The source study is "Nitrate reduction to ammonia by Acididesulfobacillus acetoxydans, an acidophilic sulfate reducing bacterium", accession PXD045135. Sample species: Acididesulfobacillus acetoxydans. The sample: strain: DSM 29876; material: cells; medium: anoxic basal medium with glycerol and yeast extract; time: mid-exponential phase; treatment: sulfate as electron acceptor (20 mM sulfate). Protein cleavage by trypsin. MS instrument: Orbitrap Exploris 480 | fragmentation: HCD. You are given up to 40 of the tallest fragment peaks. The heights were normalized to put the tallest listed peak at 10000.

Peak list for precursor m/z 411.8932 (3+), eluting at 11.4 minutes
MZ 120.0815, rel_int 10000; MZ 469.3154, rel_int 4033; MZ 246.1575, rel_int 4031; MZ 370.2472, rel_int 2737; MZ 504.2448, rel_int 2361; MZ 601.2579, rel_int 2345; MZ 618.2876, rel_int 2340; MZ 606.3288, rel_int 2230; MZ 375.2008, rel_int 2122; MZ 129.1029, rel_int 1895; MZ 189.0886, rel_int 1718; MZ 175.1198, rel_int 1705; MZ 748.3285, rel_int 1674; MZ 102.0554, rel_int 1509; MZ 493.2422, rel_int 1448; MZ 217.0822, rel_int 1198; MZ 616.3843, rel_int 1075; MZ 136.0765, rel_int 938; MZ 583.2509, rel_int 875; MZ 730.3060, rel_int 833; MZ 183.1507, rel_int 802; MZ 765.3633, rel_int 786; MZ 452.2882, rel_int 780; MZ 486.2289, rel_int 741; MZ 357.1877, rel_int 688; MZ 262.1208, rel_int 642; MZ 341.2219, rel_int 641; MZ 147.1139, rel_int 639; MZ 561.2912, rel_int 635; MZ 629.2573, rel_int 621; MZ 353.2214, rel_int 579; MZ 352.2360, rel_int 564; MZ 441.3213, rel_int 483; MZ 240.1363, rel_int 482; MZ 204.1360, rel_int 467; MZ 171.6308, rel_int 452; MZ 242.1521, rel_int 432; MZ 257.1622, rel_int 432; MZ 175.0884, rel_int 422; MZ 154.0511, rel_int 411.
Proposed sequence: KQIVFNEEAR (confidence 0.99)
Mods: none
Calculated monoisotopic mass: 1232.6513 Da
Matched intensity: 73%
Bond coverage: 8 of 9
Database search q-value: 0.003
Protein: Chaperonin GroEL (groEL, A0A8S0XW11)
Position in protein: 3-12
Measured neutral mass: 1232.658 Da
Peptide ends: one end was not made by the enzyme
Order not fixed by the main ion series: K1-Q2
Assignments:
102.0554: imm(E)
120.0815: imm(F)
175.1198: y1
240.1363: b2-NH3
242.1521: QI internal
246.1575: y2
257.1622: b2
262.1208: FN internal
341.2219: QIV internal
352.2360: b3-H2O
353.2214: b3-NH3
357.1877: y3-H2O
370.2472: b3
375.2008: y3
441.3213: a4
452.2882: b4-NH3
469.3154: b4
486.2289: y4-H2O
504.2448: y4
601.2579: y5-NH3
616.3843: b5
618.2876: y5
748.3285: y6-NH3
765.3633: y6